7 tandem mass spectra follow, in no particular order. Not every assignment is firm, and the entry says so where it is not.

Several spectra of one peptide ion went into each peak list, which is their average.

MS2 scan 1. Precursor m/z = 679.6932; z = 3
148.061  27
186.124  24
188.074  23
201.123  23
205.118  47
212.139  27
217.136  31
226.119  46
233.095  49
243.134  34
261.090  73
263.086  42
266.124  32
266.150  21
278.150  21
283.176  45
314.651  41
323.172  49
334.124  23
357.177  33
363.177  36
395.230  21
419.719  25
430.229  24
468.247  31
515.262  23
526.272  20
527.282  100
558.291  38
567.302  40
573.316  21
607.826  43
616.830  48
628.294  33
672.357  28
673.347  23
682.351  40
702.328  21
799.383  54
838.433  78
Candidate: PGKPTVVVDYAHTPDALEK, probability 60% or none of these, probability 40%
Fragment assignments: 186.12 -> y(3)-H2O++; 266.15 -> b(3)-NH3+; 283.18 -> b(3)+; 558.29 -> y(5)-NH3+; 672.36 -> y(6)+

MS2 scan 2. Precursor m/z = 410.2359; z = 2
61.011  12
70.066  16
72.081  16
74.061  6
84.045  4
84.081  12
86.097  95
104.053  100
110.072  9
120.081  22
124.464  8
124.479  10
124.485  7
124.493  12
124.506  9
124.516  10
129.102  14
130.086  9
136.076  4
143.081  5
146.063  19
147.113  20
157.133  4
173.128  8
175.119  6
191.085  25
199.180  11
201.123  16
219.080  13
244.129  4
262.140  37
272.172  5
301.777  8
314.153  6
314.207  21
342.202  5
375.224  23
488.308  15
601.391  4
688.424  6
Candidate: MSILIDK, probability 99%
Mods: none
Chemical formula: C36H66N8O11S
Bonds covered: 6 of 6
Order not shown by the fragments: none
Fragment assignments: 84.08 -> imm. K-NH3; 86.10 -> imm. L/I; 104.05 -> imm. M; 129.10 -> y(1)-H2O+; 130.09 -> y(1)-NH3+; 147.11 -> y(1)+; 173.13 -> int(SI-CO); 191.09 -> a(2)+; 201.12 -> int(SI); 219.08 -> b(2)+; 244.13 -> y(2)-H2O+; 262.14 -> y(2)+; 314.15 -> b(3)-H2O+; 314.21 -> int(SIL); 342.20 -> int(LID); 375.22 -> y(3)+; 488.31 -> y(4)+; 601.39 -> y(5)+; 688.42 -> y(6)+

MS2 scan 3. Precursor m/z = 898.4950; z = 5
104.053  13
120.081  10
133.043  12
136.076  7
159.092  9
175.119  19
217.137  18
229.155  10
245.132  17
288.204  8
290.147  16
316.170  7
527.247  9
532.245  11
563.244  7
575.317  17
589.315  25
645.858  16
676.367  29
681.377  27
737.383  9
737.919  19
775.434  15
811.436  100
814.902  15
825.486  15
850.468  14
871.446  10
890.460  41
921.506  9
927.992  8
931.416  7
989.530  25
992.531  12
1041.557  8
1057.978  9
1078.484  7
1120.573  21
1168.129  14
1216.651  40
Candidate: PAEQTPLIAAQGIAILLEAGVPPGVVQLLPGRGETVGAQLTGDDR, probability 90%
Mods: none
Chemical formula: C198H331N55O63
Bonds covered: 13 of 44
Order not shown by the fragments: P1-T5, P6-L7, A10-V21, P23-V25, V26-Q27, P30-L40, T41-D43
Fragment assignments: 175.12 -> y(1)+; 290.15 -> y(2)+; 527.25 -> b(5)+; 563.24 -> y(5)+; 737.38 -> b(7)+; 811.44 -> y(24)+++; 814.90 -> y(16)++; 850.47 -> b(8)+; 871.45 -> y(17)++; 921.51 -> b(9)+; 927.99 -> y(18)++; 1041.56 -> y(20)++; 1168.13 -> y(23)++; 1216.65 -> y(24)++

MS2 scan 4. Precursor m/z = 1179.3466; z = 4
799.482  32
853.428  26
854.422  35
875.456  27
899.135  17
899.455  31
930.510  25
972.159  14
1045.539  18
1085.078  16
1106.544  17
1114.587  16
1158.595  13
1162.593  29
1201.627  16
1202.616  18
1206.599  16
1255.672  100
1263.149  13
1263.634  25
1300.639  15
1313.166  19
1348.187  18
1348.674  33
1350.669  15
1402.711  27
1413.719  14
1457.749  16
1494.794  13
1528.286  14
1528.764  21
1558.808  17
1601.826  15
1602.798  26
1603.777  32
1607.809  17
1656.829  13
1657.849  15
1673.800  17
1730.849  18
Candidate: PDTVGTGGDSHTRFPIGISFPAGSGLVAFAAATGVM(+15.99)PLDMPESVLVR, probability 90%
Mods: oxidation on M36
Chemical formula: C209H329N55O65S2
Bonds covered: 13 of 46
Order not shown by the fragments: P1-G25, F29-A31, G34-V35, P41-R47
Fragment assignments: 799.48 -> y(7)+; 875.46 -> b(27)+++; 899.14 -> b(28)+++; 899.46 -> b(28)+++ M+1; 930.51 -> y(8)+; 1045.54 -> y(9)+; 1158.60 -> y(10)+; 1206.60 -> b(25)++; 1255.67 -> y(11)+; 1263.15 -> b(26)++; 1263.63 -> b(26)++ M+1; 1348.19 -> b(28)++; 1348.67 -> b(28)++ M+1; 1402.71 -> y(12)+; 1494.79 -> y(14)-CH4SO+; 1528.29 -> b(32)++; 1528.76 -> b(32)++ M+1; 1558.81 -> y(14)+; 1656.83 -> b(35)++; 1730.85 -> y(16)+

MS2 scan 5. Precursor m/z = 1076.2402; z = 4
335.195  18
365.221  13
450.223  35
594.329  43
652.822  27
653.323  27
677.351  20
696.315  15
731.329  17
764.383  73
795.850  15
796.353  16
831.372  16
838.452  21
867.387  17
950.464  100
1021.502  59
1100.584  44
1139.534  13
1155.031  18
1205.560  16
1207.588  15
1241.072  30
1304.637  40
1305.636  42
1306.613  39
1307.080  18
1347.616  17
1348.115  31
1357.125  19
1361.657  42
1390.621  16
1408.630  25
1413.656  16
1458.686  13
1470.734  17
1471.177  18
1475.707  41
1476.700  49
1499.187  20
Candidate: NKHMNADTDYSIAEAAFN(+0.98)KGETAMTIN(+0.98)GPWAWSNIDTSK, probability 90%
Mods: deamidation on N18 and deamidation on N27
Chemical formula: C186H277N49O65S2
Bonds covered: 18 of 38
Order not shown by the fragments: N1-I12, A16-E21, M24-T25, N34-I35, T37-K39
Fragment assignments: 335.20 -> y(3)+; 450.22 -> y(4)+; 652.82 -> y(11)++; 653.32 -> y(11)++ M+1; 677.35 -> y(6)+; 731.33 -> b(13)++; 764.38 -> y(7)+; 795.85 -> b(14)++; 796.35 -> b(14)++ M+1; 831.37 -> b(15)++; 950.46 -> y(8)+; 1021.50 -> y(9)+; 1155.03 -> b(21)++; 1205.56 -> b(22)++; 1207.59 -> y(10)+; 1241.07 -> b(23)++; 1304.64 -> y(11)+; 1305.64 -> y(11)+ M+1; 1347.62 -> y(25)-H2O++; 1348.12 -> b(25)-H2O++; 1357.13 -> b(25)++; 1361.66 -> y(12)+; 1390.62 -> b(12)+; 1413.66 -> b(26)++; 1458.69 -> y(13)-H2O+; 1471.18 -> b(27)++; 1476.70 -> y(13)+

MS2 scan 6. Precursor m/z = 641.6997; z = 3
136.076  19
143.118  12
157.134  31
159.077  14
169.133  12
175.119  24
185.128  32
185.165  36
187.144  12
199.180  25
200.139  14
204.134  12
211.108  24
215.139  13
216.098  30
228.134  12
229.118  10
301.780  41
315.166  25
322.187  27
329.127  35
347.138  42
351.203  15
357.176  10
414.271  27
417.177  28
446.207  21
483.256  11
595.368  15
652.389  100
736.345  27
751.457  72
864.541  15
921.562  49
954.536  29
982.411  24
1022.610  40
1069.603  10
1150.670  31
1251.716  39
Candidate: MSQVLITGATGLVGGHLLR, probability 99%
Mods: none
Chemical formula: C84H147N25O24S
Bonds covered: 11 of 18
Order not shown by the fragments: M1-Q3, G8-A9, G15-L18
Fragment assignments: 159.08 -> int(TG); 175.12 -> y(1)+; 187.14 -> int(IT-CO); 200.14 -> int(QV-CO); 215.14 -> int(IT); 216.10 -> int(SQ); 228.13 -> int(QV); 315.17 -> int(SQV); 329.13 -> b(3)-H2O+; 347.14 -> b(3)+; 446.21 -> b(4)+; 595.37 -> y(5)+; 652.39 -> y(6)+; 751.46 -> y(7)+; 864.54 -> y(8)+; 921.56 -> y(9)+; 1022.61 -> y(10)+; 1150.67 -> y(12)+; 1251.72 -> y(13)+

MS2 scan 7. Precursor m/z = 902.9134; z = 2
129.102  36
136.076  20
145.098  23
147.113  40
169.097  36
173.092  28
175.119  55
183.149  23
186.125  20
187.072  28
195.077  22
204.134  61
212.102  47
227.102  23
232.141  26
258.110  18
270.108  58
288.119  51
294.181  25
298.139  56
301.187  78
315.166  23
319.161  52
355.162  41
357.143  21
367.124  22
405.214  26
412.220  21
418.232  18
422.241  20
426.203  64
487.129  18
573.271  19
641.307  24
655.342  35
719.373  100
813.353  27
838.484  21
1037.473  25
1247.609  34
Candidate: NPGN(+0.98)SSPITSESNTVDGK, probability 75% or N(+0.98)PGNSSPITSESNTVDGK, probability 10%
Fragment assignments, assuming the first: 129.10 -> y(1)-H2O+; 147.11 -> y(1)+; 186.13 -> y(2)-H2O+; 195.08 -> b(2)-NH3+; 204.13 -> y(2)+; 212.10 -> b(2)+; 270.11 -> int(PGN(+0.98)); 315.17 -> int(NTV); 319.16 -> y(3)+; 357.14 -> int(PGN(+0.98)S); 367.12 -> b(4)-NH3+; 418.23 -> y(4)+; 1037.47 -> y(10)+; 1247.61 -> y(12)+

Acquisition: The origin of the sample is Escherichia coli. MS2 fragmentation method: HCD.